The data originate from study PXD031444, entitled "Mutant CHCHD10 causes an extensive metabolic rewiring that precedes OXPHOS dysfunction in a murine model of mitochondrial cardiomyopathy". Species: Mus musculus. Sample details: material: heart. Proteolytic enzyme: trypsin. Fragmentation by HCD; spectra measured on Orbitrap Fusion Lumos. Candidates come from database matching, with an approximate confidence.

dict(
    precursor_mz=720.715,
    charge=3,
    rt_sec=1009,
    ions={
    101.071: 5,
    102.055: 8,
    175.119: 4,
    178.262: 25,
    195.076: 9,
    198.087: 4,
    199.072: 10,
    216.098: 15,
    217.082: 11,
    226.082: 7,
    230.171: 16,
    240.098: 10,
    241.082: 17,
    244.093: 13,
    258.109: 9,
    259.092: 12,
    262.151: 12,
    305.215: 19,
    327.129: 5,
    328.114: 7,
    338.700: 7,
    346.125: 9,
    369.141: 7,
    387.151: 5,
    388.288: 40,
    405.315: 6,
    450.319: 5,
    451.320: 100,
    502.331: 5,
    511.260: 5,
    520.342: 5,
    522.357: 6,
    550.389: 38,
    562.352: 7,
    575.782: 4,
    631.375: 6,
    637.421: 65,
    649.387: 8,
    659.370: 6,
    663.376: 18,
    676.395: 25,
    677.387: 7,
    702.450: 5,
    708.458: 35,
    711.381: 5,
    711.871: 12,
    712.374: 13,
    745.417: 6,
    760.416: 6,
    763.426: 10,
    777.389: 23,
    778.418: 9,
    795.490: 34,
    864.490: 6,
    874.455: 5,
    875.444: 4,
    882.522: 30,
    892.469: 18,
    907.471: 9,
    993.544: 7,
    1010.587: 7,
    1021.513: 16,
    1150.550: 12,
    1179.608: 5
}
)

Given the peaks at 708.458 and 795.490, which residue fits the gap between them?
Peak-to-peak difference 87.032; matches serine (S), residue mass 87.032.

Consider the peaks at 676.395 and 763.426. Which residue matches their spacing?
For a gap of 87.031, the match is serine (S), with residue mass 87.032.

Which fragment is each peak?
451.32  y1
550.39  y2
637.42  y3
708.46  y4
795.49  y5
882.52  y6
1010.59  y7
244.09  b2
676.40  b3
338.70  b3++
763.43  b4
892.47  b5
1021.51  b6
511.26  b6++
1150.55  b7
575.78  b7++
226.08  b2-H2O
659.37  b3-NH3
745.42  b4-H2O
874.46  b5-H2O
875.44  b5-NH3
216.10  a2
199.07  internal SE-H2O
217.08  internal SE
240.10  internal EQ-H2O
241.08  internal EE-H2O
258.11  internal EQ
259.09  internal EE
328.11  internal SEE-H2O
346.13  internal SEE
369.14  internal EEQ-H2O
387.15  internal EEQ
502.33  internal K(tmtpro)S-H2O
520.34  internal K(tmtpro)S
562.35  internal EK(tmtpro)
631.38  internal EK(tmtpro)S-H2O
649.39  internal EK(tmtpro)S
101.07  immonium Q
102.06  immonium E
305.22  cleaved tag

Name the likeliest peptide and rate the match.
1. NEK(tmtpro)SEEEQSSASVK(tmtpro) - 99%

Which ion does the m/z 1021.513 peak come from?
m/z 1021.513 is b6: the first 6 residues (NEKSEE), charge 1+.

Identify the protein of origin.
Heterogeneous nuclear ribonucleoproteins C1/C2 (Hnrnpc, Q9Z204), residues 238 to 251.

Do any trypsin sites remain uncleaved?
1, located after K3.

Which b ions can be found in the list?
b2, b3, b4, b5, b6 and b7.